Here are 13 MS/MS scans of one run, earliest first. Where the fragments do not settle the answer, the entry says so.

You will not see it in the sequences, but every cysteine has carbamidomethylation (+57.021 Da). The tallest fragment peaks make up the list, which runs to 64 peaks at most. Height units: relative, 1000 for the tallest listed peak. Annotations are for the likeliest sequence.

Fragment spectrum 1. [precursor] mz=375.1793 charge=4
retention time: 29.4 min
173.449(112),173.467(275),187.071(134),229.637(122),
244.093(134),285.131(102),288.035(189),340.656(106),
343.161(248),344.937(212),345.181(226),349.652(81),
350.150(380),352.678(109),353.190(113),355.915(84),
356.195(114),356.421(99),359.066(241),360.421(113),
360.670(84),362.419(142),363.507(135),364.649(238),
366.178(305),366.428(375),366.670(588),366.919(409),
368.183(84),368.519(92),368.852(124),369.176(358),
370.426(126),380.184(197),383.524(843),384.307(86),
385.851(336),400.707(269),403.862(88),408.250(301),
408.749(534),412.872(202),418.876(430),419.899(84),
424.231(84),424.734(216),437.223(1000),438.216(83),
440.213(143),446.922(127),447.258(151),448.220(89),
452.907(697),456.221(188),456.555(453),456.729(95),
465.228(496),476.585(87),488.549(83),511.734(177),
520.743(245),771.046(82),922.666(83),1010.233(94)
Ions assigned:
b2	244.09
b3	343.16
y9(3+)	385.85
y6(2+)	400.71
y10(3+)	418.88
b4	440.21
y7-H2O(2+)	456.22
y7(2+)	465.23
y8-H2O(2+)	520.74
Peptide call: NEVPEEQEHMKK [90%]

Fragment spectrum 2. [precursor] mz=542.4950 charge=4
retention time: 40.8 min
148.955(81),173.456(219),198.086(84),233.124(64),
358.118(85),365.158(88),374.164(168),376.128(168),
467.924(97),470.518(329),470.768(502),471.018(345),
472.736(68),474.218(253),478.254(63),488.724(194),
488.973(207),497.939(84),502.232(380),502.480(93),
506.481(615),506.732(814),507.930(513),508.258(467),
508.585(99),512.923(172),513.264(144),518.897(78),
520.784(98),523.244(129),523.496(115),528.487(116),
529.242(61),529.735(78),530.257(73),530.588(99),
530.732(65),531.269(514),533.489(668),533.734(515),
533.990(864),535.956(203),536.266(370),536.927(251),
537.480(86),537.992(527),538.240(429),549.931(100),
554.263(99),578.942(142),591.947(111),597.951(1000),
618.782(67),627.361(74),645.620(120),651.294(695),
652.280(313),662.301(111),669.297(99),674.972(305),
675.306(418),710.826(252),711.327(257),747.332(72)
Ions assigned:
b3-H2O	198.09
b4-H2O	358.12
b8-H2O(2+)	365.16
b8(2+)	374.16
b4	376.13
y9(2+)	472.74
y13(3+)	474.22
y18(4+)	488.72
y18(4+) 13C	488.97
y19(4+)	506.48
y19(4+) 13C	506.73
b11(2+)	530.73
prec-H2O(4+)	537.99
prec-NH3(4+)	538.24
y15(3+)	549.93
y10(2+)	554.26
y16(3+)	578.94
y17(3+)	597.95
y11(2+)	618.78
y18(3+)	651.29
y12(2+)	662.30
y19(3+)	674.97
y19(3+) 13C	675.31
y13(2+)	710.83
y13(2+) 13C	711.33
Peptide call: GSACGSRAPSEYGSHLNSSSR [99%]

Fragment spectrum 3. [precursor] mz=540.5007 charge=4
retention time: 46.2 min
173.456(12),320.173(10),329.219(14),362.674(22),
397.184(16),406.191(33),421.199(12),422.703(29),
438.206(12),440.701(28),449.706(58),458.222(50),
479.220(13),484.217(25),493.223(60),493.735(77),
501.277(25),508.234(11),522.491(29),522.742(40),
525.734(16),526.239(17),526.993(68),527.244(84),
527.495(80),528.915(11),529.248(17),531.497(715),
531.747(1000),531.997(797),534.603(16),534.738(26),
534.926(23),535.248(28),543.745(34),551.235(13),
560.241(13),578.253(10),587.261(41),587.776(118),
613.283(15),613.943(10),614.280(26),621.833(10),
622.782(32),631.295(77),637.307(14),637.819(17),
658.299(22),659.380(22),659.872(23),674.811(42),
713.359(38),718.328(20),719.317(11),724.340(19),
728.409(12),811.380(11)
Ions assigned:
b2	320.17
b6(2+)	362.67
b7-H2O(2+)	397.18
b7(2+)	406.19
y13(3+)	421.20
y8(2+)	422.70
b8-H2O(2+)	440.70
b8(2+)	449.71
y9(2+)	458.22
y15(3+)	479.22
b9-H2O(2+)	484.22
b9(2+)	493.22
y10(2+)	493.74
y16(3+)	508.23
b10-H2O(2+)	534.74
b10(2+)	543.75
b11-H2O(2+)	578.25
b11(2+)	587.26
y12(2+)	587.78
y19(3+)	613.94
b12(2+)	622.78
y13(2+)	631.30
b5	637.31
b13(2+)	658.30
y14(2+)	674.81
y7	713.36
y15(2+)	718.33
b6	724.34
b7	811.38
Peptide call: YRPGYSSSSTSAAMPHSSSAK [99%]

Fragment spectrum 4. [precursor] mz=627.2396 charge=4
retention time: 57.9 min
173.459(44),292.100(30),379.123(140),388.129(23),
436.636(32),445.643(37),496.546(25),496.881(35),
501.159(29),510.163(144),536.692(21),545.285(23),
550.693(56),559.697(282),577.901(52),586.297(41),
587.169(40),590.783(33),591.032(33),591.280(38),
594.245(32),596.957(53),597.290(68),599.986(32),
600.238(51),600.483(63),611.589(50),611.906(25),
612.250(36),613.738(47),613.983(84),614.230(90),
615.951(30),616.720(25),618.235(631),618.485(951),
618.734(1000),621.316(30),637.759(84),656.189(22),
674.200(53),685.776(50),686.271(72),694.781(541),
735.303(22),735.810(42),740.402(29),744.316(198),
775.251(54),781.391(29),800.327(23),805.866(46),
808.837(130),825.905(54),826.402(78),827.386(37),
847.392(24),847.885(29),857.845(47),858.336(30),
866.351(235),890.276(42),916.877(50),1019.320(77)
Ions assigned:
b6-H2O(2+)	379.12
b6(2+)	388.13
b7-H2O(2+)	436.64
b7(2+)	445.64
y12(3+)	496.55
y12(3+) 13C	496.88
b8-H2O(2+)	501.16
b8(2+)	510.16
b9-H2O(2+)	550.69
b9(2+)	559.70
y14(3+)	577.90
b4	587.17
y9(2+)	594.25
y15(3+)	611.59
b10(2+)	616.72
y10(2+)	637.76
b5-H2O	656.19
b5	674.20
y11-H2O(2+)	685.78
y11-NH3(2+)	686.27
y11(2+)	694.78
y12-NH3(2+)	735.81
y12(2+)	744.32
b6	775.25
y13-NH3(2+)	800.33
y13(2+)	808.84
y14-NH3(2+)	857.85
y14(2+)	866.35
b7	890.28
y15(2+)	916.88
b8	1019.32
Peptide call: HCECSTDEVNSEDMDAYCRK [90%]

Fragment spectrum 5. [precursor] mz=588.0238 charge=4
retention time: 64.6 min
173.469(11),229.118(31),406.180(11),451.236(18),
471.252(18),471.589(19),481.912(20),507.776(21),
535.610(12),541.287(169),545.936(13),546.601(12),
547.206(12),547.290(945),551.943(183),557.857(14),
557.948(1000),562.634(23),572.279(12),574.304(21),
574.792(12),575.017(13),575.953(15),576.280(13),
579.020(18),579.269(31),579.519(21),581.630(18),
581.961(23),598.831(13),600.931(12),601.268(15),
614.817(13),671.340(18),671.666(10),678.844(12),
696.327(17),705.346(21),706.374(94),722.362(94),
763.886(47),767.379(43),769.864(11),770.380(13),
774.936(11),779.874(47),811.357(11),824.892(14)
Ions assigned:
y7(2+)	406.18
b10(2+)	574.30
b15(3+)	600.93
b15(3+) 13C	601.27
y6	696.33
b12(2+)	705.35
b13(2+)	769.86
y7	811.36
Peptide call: ASTRPQHQIQFDEDM(+15.99)DSSLK [90%]

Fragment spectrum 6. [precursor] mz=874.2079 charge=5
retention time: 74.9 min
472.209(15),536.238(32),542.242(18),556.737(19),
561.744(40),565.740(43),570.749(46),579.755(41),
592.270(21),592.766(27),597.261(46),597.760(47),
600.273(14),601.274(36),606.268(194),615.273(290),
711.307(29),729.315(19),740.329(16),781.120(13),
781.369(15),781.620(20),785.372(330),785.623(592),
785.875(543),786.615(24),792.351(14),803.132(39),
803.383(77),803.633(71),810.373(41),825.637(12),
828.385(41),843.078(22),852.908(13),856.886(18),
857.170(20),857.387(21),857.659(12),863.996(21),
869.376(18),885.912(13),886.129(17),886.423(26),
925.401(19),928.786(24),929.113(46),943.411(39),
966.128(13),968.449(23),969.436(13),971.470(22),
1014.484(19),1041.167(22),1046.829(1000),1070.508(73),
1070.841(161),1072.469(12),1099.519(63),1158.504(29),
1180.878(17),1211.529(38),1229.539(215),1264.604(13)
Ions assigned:
b8(2+)	472.21
b9(2+)	536.24
b10-H2O(2+)	570.75
b10(2+)	579.76
b5	600.27
b11-H2O(2+)	606.27
b11(2+)	615.27
b6-H2O	711.31
b6	729.32
b14(2+)	792.35
b7-H2O	810.37
b7	828.39
y23(3+)	843.08
b8-H2O	925.40
y25(3+)	928.79
y25(3+) 13C	929.11
b8	943.41
b17(2+)	969.44
y26(3+)	971.47
y27(3+)	1014.48
y28(3+)	1046.83
y29(3+)	1070.51
y29(3+) 13C	1070.84
y30(3+)	1099.52
b10	1158.50
b11-H2O	1211.53
b11	1229.54
Peptide call: EQRGEEVDQSAPEQEQPATVSHEEEQASTIRTSEGLEQK [90%]

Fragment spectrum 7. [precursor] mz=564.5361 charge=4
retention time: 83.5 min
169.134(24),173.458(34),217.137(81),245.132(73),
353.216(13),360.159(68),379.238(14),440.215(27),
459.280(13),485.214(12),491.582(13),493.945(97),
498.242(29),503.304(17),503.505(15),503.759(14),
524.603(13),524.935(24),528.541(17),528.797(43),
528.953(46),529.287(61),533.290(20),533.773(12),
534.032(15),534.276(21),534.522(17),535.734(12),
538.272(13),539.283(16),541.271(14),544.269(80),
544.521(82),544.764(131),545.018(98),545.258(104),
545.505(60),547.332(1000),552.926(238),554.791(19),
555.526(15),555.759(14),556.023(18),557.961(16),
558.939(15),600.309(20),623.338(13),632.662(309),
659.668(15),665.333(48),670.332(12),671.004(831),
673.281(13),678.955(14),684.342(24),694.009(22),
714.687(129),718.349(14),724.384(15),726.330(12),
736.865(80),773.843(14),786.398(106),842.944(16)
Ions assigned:
a2	217.14
b2	245.13
b3	360.16
y7(2+)	379.24
int. DPNI	440.22
y13(3+)	491.58
y18(4+)	503.51
y18(4+) 13C	503.76
y14(3+)	524.60
y14(3+) 13C	524.94
y16(3+)	600.31
y17(3+)	632.66
y18(3+)	671.00
b6	684.34
y19(3+)	714.69
y13(2+)	736.87
y14(2+)	786.40
y15(2+)	842.94
Peptide call: IMDPNIVGNEHYDVARGVQK [90%]

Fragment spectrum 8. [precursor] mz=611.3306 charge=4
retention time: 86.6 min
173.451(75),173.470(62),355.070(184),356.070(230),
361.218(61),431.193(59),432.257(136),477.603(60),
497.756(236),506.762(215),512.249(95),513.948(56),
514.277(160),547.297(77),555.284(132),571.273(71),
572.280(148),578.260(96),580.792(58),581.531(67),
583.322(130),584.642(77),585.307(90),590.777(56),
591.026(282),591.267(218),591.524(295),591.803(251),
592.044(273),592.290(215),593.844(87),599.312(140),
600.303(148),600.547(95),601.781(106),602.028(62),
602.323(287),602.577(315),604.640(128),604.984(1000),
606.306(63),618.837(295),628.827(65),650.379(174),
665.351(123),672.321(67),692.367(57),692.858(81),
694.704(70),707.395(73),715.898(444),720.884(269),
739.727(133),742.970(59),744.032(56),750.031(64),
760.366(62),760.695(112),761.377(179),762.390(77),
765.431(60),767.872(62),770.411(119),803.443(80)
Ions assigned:
y3	361.22
y4	432.26
y13(3+)	477.60
b10-H2O(2+)	497.76
b10(2+)	506.76
b14(3+)	514.28
b15(3+)	547.30
b11(2+)	572.28
b16(3+)	585.31
y11(2+)	593.84
b12(2+)	628.83
y12(2+)	650.38
b13(2+)	692.86
b20(3+)	694.70
y13-NH3(2+)	707.40
y13(2+)	715.90
b14-NH3(2+)	762.39
y14(2+)	765.43
y8	803.44
Peptide call: ERIQNAGGSVMIQRVNGSLAVSR [90%]

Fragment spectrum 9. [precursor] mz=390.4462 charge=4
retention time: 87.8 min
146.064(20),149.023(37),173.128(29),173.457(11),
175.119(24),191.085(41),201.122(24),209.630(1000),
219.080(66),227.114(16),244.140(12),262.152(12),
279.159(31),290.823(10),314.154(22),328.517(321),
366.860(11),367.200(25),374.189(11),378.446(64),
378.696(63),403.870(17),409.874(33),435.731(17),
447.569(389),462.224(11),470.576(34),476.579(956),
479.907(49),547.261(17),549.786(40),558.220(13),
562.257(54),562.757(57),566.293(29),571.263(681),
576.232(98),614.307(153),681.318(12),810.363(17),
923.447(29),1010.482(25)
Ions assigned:
int. SL-CO	173.13
y1	175.12
a2	191.09
int. SL	201.12
y3(2+)	209.63
b2	219.08
int. SR	244.14
y7(3+)	290.82
b3-H2O	314.15
y8(3+)	328.52
y9(3+)	366.86
y6(2+)	367.20
y10(3+)	409.87
y7(2+)	435.73
y11(3+)	447.57
b12(3+)	462.22
y12(3+)	476.58
y9(2+)	549.79
b5-H2O	558.22
b10-H2O(2+)	562.26
b10-H2O(2+) 13C	562.76
b10(2+)	571.26
b5	576.23
y10(2+)	614.31
Peptide call: MSLEDLHSLDSRR [99%]

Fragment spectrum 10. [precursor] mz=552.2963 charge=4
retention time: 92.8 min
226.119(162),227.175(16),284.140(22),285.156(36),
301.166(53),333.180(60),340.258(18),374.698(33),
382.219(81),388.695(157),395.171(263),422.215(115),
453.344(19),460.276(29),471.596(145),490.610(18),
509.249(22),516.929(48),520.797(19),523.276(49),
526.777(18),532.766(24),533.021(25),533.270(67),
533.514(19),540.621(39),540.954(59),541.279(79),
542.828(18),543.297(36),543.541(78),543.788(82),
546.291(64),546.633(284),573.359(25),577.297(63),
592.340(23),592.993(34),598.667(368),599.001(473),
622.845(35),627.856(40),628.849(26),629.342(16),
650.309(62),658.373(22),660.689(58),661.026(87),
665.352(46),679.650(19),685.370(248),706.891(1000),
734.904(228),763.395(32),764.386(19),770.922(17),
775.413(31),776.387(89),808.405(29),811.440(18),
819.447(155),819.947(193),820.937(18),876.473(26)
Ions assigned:
int. PQ	226.12
int. PW	284.14
int. RPQ	382.22
b6-H2O(2+)	388.70
b3-H2O	395.17
y4	460.28
y13(3+)	471.60
y15(3+)	546.63
y5	573.36
y16(3+)	598.67
y16(3+) 13C	599.00
y11(2+)	622.85
y17(3+)	660.69
y17(3+) 13C	661.03
int. PWRPQ	665.35
y13(2+)	706.89
y14(2+)	770.92
b6-H2O	776.39
b14-H2O(2+)	808.41
y15(2+)	819.45
y15(2+) 13C	819.95
Peptide call: EPWRPQPAERVDTALALEK [99%]

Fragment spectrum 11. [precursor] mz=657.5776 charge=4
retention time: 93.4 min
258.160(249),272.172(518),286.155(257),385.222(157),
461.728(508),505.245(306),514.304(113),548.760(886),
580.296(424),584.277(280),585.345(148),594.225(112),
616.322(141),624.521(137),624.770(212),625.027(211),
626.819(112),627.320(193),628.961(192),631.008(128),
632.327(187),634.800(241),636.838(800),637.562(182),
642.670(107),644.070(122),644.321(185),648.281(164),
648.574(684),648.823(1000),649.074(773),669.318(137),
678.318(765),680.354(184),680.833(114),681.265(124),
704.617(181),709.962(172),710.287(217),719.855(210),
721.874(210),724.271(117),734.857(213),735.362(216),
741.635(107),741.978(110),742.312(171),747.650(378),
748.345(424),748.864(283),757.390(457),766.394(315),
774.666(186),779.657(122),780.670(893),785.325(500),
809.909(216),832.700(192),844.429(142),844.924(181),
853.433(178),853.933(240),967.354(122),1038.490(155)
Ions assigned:
y2	272.17
y9(2+)	461.73
y10(2+)	505.25
y11(2+)	548.76
b9(2+)	580.30
y12(2+)	584.28
y6-H2O	632.33
y13(2+)	634.80
b10(2+)	636.84
y14-H2O(2+)	669.32
y14(2+)	678.32
b11(2+)	680.35
b12-H2O(2+)	721.87
y15(2+)	734.86
y15(2+) 13C	735.36
b13-H2O(2+)	757.39
b13(2+)	766.39
b14(2+)	809.91
b15-H2O(2+)	844.43
b15-H2O(2+) 13C	844.92
b15(2+)	853.43
b15(2+) 13C	853.93
Peptide call: NYQRIEQNLISTASSGTNPHGSPR [90%]

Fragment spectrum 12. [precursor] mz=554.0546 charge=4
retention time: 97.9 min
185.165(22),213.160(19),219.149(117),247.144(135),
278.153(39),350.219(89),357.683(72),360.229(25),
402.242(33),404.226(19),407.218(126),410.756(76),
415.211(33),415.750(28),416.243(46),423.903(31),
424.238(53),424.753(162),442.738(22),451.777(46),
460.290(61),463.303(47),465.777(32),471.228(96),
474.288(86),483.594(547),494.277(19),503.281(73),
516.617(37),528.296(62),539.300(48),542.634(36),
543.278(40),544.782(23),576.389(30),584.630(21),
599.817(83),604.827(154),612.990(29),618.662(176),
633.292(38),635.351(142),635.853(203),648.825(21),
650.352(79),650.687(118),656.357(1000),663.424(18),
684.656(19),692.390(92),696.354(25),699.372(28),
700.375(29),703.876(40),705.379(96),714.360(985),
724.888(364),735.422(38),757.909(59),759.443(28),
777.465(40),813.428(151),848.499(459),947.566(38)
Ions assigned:
a2	219.15
b2	247.14
b3	360.23
b6(2+)	404.23
b8-H2O(2+)	494.28
b8(2+)	503.28
y10(2+)	604.83
y15(3+)	618.66
y16(3+)	656.36
y12(2+)	703.88
y17(3+)	705.38
Peptide call: VFIYRQPTPMSTVLYNRK [70%]

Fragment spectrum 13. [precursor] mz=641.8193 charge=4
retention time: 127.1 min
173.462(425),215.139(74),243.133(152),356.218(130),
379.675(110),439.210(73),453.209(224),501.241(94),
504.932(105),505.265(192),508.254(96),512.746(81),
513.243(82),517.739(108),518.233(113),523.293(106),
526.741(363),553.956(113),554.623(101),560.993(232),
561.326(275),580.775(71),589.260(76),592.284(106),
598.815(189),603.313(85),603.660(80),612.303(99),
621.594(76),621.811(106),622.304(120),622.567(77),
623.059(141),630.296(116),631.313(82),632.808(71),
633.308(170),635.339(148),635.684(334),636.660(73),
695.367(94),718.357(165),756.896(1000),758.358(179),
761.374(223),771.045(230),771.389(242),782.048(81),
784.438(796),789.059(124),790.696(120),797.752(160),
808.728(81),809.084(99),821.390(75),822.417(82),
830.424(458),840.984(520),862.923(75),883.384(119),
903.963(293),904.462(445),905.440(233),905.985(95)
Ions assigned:
b7(2+)	379.68
b8(2+)	453.21
b5	501.24
y14(3+)	504.93
y14(3+) 13C	505.27
b9-H2O(2+)	517.74
b9-NH3(2+)	518.23
b9(2+)	526.74
y15(3+)	553.96
y14(2+)	756.90
y15(2+)	830.42
y16(2+)	903.96
y16(2+) 13C	904.46
Peptide call: RASADEQFFPLGQTMSNSLHSIK [60%]

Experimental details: Sample: Mus musculus. Recorded for this sample: run type: fraction series; strain: C57BL/6; material: hippocampus; extract: synaptosome fraction; treatment: DSSO cross-linking; fraction: SCX fraction 19. Proteins were subjected to digestion with trypsin. The instrument was LTQ Orbitrap Elite, and the fragmentation method was CID.